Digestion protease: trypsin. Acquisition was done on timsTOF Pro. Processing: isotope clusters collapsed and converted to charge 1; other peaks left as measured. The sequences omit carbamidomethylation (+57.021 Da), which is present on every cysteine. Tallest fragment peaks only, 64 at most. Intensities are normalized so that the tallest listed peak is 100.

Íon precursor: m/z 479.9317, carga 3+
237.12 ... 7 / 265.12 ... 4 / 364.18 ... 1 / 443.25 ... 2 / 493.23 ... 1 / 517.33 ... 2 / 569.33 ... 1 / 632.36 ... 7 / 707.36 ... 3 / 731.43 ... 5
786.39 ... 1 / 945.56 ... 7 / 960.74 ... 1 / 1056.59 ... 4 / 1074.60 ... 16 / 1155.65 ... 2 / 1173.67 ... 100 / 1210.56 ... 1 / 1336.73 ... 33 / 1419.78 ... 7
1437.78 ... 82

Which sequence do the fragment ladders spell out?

Precursor neutral mass is 1436.773 Da (m/z 479.9317, charge state 3+).

y ladder, starting at 19.018 for water plus a proton, read from the C-terminus:
y 517.33: +498.31 = a stretch that the mass alone does not identify
y 632.36: +115.03 = D
y 731.43: +99.07 = V
y 945.56: +214.13 = a gap that fits L/I + T (order open)
y 1074.60: +129.04 = E
y 1173.67: +99.07 = V
y 1336.73: +163.06 = Y
MH+ minus the last y ion: 101.05 = T

b series (read from the N-terminus; start 1.007, a proton):
b2 265.12: +264.11 = a gap that fits T + Y (order open)
b3 364.18: +99.06 = V
b4 493.23: +129.05 = E
b 707.36: +214.13 = a gap that fits L/I + T (order open)

Combined: TYVE(214.13 Da)VD(498.31 Da). These steps give only the mass of each gap.

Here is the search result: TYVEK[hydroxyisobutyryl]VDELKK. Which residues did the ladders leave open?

- K[hydroxyisobutyryl]: calculated 214.132, observed 214.13
- ELKK: calculated 498.317, observed 498.31
Total: 1436.776 Da calculated, 1436.773 Da from the precursor.

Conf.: highly likely, 90%
Assigned peaks: 1173.67 = y9 | 1437.78 = prec | 1336.73 = y10 | 1074.60 = y8 | 632.36 = y5 | 237.12 = a2 | 945.56 = y7 | 731.43 = y6 | 1056.59 = y8-H2O | 265.12 = b2 | 707.36 = b5 | 443.25 = VEK[hydroxyisobutyryl] internal | 1155.65 = y9-H2O | 517.33 = y4 | 493.23 = b4 | 364.18 = b3